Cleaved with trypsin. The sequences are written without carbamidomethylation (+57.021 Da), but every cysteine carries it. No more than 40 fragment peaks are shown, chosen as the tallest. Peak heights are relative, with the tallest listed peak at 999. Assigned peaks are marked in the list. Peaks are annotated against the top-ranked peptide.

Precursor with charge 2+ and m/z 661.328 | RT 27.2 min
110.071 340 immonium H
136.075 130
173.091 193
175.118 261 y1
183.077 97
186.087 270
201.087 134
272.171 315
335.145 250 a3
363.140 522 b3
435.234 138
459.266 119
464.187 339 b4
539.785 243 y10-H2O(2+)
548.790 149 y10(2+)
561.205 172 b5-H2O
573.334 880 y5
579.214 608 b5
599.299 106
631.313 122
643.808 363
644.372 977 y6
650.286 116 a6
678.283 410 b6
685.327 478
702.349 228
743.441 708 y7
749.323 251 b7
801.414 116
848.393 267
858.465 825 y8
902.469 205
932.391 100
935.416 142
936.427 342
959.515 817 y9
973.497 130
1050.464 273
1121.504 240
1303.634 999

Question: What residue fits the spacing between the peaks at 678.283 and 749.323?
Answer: For a gap of 71.040, the match is alanine (A), with residue mass 71.037.

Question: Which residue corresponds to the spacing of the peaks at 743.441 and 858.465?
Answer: Peak-to-peak difference 115.024; matches aspartate (D), residue mass 115.027.

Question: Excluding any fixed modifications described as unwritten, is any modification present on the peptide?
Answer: Modified: yes (cyclisation to pyroglutamate on the N-terminus).

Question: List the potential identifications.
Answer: [Gln->pyro-Glu]-QNHTDVAPSLTR
Probability correct: 99%

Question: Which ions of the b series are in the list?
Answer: b3, b4, b5, b6 and b7.

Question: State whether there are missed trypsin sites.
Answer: Count: 0.

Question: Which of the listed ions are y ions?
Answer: y1, y5, y6, y7, y8, y9 and y10.

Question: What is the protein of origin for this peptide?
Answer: Histidine kinase group protein (SMACR_02891, A0A8S8ZH53), residues 689 to 700.